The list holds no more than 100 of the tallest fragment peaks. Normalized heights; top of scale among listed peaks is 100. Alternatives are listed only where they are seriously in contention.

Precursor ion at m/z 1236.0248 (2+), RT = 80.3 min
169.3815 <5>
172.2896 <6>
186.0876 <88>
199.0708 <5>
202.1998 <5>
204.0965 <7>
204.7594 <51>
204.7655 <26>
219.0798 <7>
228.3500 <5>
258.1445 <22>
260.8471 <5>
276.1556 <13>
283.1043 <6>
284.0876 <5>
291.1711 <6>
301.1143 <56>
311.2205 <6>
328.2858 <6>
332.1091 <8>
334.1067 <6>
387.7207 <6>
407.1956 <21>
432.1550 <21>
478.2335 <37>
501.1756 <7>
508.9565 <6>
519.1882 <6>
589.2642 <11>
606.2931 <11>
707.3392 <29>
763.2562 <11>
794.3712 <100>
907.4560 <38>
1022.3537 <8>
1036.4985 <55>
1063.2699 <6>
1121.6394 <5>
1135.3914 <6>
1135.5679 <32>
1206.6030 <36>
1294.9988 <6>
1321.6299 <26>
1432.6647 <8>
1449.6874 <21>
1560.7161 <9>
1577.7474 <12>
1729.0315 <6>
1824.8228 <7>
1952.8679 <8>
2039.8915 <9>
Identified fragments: 276.16 y2 +EK, 407.20 y3 +M, 478.23 y4 +A, 606.29 y5 +Q, 707.34 y6 +T, 794.37 y7 +S, 907.46 y8 +I, 1036.50 y9 +E, 1135.57 y10 +V, 1206.60 y11 +A, 1321.63 y12 +D, 1449.69 y13 +Q, 1577.75 y14 +Q, 1952.87 y17 +EDM, 2039.89 y18 +S, 186.09 b2 +NA, 301.11 b3 +D, 432.16 b4 +M, 519.19 b5 +S, 763.26 b7 +ED, 1022.35 b9 +MQ, 258.14 y2-H2O, 589.26 y5-NH3, 1432.66 y13-NH3, 1560.72 y14-NH3, 283.10 b3-H2O, 284.09 b3-NH3, 501.18 b5-H2O, 219.08 int. MS, 332.11 int. SED, 334.11 int. DMS
First choice: NADMSEDMQQDAVEISTQAMEK
Chance of being right: 99%
Mass error: +2.1 ppm
Intensity explained: 80%

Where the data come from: The proteins were cleaved with trypsin. Measurements were performed with Q Exactive as the instrument.